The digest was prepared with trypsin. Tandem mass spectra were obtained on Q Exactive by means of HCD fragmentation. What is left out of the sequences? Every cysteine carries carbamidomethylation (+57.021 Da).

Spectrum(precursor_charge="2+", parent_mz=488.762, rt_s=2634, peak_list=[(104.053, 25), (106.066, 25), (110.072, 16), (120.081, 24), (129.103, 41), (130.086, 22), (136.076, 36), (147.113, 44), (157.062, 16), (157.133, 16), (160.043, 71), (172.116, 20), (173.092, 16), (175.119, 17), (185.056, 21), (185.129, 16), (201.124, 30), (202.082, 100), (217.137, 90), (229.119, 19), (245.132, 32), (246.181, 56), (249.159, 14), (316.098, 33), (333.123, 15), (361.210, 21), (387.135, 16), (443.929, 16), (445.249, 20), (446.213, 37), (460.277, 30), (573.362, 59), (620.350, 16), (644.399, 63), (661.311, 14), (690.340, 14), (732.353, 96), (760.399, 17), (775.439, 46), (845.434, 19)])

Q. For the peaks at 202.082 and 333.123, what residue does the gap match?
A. Peak-to-peak difference 131.041; matches methionine (M), residue mass 131.040.

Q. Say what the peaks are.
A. y1 = 147.113, y2 = 246.181, y3 = 361.210, y4 = 460.277, y5 = 573.362, y6 = 644.399, y7 = 775.439, y8^2 = 445.249, b2 = 202.082, b3 = 333.123, y1-18 = 129.103, y1-17 = 130.086, b2-17 = 185.056, b3-17 = 316.098, b4-17 = 387.135, AI-28 internal = 157.133, AI internal = 185.129, immonium M = 104.053

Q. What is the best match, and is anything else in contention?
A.
1. SNMAIVDVK (confident)